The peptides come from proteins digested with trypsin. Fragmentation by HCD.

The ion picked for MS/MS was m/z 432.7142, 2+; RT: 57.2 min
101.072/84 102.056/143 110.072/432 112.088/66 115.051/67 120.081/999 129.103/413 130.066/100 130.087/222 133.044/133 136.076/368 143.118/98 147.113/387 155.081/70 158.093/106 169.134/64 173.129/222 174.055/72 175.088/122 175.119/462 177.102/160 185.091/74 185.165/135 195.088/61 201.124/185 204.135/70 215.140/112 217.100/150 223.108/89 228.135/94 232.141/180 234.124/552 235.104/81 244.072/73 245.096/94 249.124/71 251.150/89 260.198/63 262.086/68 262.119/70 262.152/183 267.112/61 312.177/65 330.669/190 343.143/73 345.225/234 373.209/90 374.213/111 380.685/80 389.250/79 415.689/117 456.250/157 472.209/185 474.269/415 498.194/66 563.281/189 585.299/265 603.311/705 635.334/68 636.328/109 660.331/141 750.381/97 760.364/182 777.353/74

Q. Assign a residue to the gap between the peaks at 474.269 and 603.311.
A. Gap of 129.042 observed, consistent with residue mass 129.043 for glutamate (E).

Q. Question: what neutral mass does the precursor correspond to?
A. It comes to 863.414 Da, via (m/z − 1.00728) × 2.

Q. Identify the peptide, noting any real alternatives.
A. NFEELGR (very high)

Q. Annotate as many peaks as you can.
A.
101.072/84[unknown] 102.056/143[imm E] 110.072/432[unknown] 112.088/66[imm R-NH3] 115.051/67[unknown] 120.081/999[imm F] 129.103/413[unknown] 130.066/100[unknown] 130.087/222[unknown] 133.044/133[unknown] 136.076/368[unknown] 143.118/98[unknown] 147.113/387[unknown] 155.081/70[unknown] 158.093/106[y1-NH3] 169.134/64[unknown] 173.129/222[unknown] 174.055/72[unknown] 175.088/122[unknown] 175.119/462[y1] 177.102/160[unknown] 185.091/74[unknown] 185.165/135[unknown] 195.088/61[unknown] 201.124/185[unknown] 204.135/70[unknown] 215.140/112[unknown] 217.100/150[unknown] 223.108/89[unknown] 228.135/94[unknown] 232.141/180[y2] 234.124/552[a2] 235.104/81[unknown] 244.072/73[unknown] 245.096/94[b2-NH3] 249.124/71[unknown] 251.150/89[unknown] 260.198/63[unknown] 262.086/68[unknown] 262.119/70[b2] 262.152/183[unknown] 267.112/61[unknown] 312.177/65[unknown] 330.669/190[unknown] 343.143/73[unknown] 345.225/234[y3] 373.209/90[unknown] 374.213/111[unknown] 380.685/80[unknown] 389.250/79[unknown] 415.689/117[unknown] 456.250/157[unknown] 472.209/185[unknown] 474.269/415[y4] 498.194/66[unknown] 563.281/189[unknown] 585.299/265[y5-H2O] 603.311/705[y5] 635.334/68[unknown] 636.328/109[unknown] 660.331/141[unknown] 750.381/97[y6] 760.364/182[unknown] 777.353/74[unknown]